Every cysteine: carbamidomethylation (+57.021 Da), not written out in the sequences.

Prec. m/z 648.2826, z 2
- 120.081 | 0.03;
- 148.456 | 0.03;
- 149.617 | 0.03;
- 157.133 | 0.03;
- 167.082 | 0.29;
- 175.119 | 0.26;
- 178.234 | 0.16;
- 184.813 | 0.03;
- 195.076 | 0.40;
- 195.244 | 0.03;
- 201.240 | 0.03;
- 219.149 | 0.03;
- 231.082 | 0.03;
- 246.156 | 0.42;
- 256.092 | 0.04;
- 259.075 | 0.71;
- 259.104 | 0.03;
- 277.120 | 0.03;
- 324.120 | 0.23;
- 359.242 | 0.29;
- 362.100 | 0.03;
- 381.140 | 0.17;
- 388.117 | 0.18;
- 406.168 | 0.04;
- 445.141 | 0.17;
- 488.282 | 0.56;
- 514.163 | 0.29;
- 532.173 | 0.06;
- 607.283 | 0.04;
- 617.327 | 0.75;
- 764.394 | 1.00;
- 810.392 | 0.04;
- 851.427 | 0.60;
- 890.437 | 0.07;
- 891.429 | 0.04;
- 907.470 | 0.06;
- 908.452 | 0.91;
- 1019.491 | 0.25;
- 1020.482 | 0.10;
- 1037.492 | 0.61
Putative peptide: (-17.03)-QM(+15.99)EGSFEEIAR
Match confidence: 99%
Could also be: none close
PTMs: cyclisation to pyroglutamate on the N-terminus and oxidation on M2; Elemental formula: C54H82N14O21S; Calculated monoisotopic mass: 1294.5500 Da; Precursor mass error: +0.5 ppm; Explained intensity: 89%; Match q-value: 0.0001; Measured neutral mass: 1294.551 Da
Fragment assignments: 120.081 -> imm F, 175.119 -> y1, 195.076 -> b2-CH4SO, 231.082 -> a2, 246.156 -> y2, 259.075 -> b2, 277.120 -> int(FE), 324.120 -> b3-CH4SO, 359.242 -> y3, 381.140 -> b4-CH4SO, 388.117 -> b3, 445.141 -> b4, 488.282 -> y4, 514.163 -> b5-H2O, 532.173 -> b5, 617.327 -> y5, 764.394 -> y6, 851.427 -> y7, 890.437 -> y8-H2O, 891.429 -> y8-NH3, 908.452 -> y8, 1019.491 -> y9-H2O, 1037.492 -> y9

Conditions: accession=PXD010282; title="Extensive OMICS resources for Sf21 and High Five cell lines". Species in the dataset: Spodoptera frugiperda and Trichoplusia ni. Digestion of the proteins employed trypsin. The software merged each recognised isotope cluster into one peak at charge 1.